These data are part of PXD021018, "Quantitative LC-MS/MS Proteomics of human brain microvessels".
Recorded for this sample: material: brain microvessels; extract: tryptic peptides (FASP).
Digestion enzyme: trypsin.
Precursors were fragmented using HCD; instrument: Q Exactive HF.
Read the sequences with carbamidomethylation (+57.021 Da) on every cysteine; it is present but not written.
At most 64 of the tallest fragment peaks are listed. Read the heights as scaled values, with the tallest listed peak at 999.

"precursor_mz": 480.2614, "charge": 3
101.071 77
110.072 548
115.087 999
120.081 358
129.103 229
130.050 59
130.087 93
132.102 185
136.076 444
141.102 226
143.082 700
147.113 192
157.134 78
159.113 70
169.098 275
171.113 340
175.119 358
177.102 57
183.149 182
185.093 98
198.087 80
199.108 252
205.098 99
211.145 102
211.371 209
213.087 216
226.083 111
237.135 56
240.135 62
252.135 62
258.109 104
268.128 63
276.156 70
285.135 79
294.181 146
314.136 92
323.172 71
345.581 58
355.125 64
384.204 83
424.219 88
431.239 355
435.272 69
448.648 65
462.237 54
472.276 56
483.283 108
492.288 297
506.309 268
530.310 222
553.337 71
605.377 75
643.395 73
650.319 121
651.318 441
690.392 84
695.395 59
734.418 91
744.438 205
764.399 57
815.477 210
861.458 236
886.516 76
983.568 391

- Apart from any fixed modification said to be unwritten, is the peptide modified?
  No, none to report.

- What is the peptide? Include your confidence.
  AADPTPAATIVHFK
Chance of being right: 0.99

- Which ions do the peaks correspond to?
  y1: 147.11
y2: 294.18
y3: 431.24
y4: 530.31
y5: 643.40
y6: 744.44
y7: 815.48
y8: 886.52
y9: 983.57
y9^2+: 492.29
b2: 143.08
b3: 258.11
y1-18: 129.10
y1-17: 130.09
y9-18^2+: 483.28
a2: 115.09
int(PA-28): 141.10
int(PA): 169.10
int(PT-28): 171.11
int(DP-28): 185.09
int(PT): 199.11
int(DP): 213.09
int(VH): 237.14
int(PAA): 240.14
int(HF): 285.14
int(DPT): 314.14
int(VHF): 384.20
int(PAATIV): 553.34
imm. H: 110.07
imm. F: 120.08